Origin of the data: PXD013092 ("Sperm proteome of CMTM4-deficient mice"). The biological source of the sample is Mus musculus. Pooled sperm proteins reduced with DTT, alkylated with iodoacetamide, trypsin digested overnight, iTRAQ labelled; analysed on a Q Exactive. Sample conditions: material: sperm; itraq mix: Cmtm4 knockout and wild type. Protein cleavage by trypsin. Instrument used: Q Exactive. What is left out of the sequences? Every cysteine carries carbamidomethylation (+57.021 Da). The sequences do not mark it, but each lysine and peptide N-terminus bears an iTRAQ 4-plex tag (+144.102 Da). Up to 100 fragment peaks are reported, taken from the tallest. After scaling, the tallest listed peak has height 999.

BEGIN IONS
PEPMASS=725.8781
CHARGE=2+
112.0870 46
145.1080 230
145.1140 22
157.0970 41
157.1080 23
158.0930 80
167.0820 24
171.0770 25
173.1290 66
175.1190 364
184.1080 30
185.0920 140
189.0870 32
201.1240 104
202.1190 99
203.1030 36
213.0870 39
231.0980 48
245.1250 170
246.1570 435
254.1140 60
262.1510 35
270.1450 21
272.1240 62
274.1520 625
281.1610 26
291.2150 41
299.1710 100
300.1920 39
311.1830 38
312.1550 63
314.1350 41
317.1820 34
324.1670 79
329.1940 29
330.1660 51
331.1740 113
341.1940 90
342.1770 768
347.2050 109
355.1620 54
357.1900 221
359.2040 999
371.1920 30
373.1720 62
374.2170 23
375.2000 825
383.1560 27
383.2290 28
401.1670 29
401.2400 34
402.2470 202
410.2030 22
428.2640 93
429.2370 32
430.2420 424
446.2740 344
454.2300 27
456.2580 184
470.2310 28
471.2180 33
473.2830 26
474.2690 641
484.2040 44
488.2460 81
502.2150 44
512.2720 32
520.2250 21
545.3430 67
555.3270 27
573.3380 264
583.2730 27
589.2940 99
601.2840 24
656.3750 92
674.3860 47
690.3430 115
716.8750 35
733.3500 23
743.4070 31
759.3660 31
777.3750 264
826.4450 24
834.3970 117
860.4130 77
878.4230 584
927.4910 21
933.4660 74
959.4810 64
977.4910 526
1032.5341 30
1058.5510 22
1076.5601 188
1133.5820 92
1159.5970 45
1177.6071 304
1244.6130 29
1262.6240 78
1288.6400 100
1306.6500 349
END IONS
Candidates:
#1 ETVVTSTTEPSR [confident, 99%]
Mass error: -1.1 ppm
Backbone bonds with an ion: 11 of 11
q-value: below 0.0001
Protein match: Glucosidase 2 subunit beta (Prkcsh, O08795)
Position in protein: 481-492
Taxon: Mus musculus
Fragment annotation: 112.0870 imm(R-NH3), 145.1080 tag ion, 157.0970 internal-PS-CO, 157.1080 y1-H2O, 158.0930 y1-NH3, 167.0820 internal-PS-H2O, 171.0770 internal-TS-H2O, 173.1290 internal-TV-CO, 175.1190 y1, 185.0920 internal-PS, 189.0870 internal-TS, 201.1240 internal-TV, 203.1030 internal-TT, 213.0870 internal-TE-H2O, 231.0980 internal-TE, 245.1250 y2-NH3, 246.1570 a1, 262.1510 y2, 274.1520 b1, 300.1920 internal-TVV, 314.1350 internal-EPS, 341.1940 y3-H2O, 342.1770 y3-NH3, 347.2050 a2, 357.1900 b2-H2O, 359.2040 y3, 375.2000 b2, 401.2400 internal-TVVT, 446.2740 a3, 456.2580 b3-H2O, 471.2180 y4-NH3, 474.2690 b3, 488.2460 y4, 545.3430 a4, 555.3270 b4-H2O, 573.3380 b4, 589.2940 y5, 656.3750 b5-H2O, 674.3860 b5, 690.3430 y6, 716.8750 p-H2O++, 743.4070 b6-H2O, 759.3660 y7-H2O, 777.3750 y7, 860.4130 y8-H2O, 878.4230 y8, 959.4810 y9-H2O, 977.4910 y9, 1058.5510 y10-H2O, 1076.5601 y10, 1159.5970 y11-H2O, 1177.6071 y11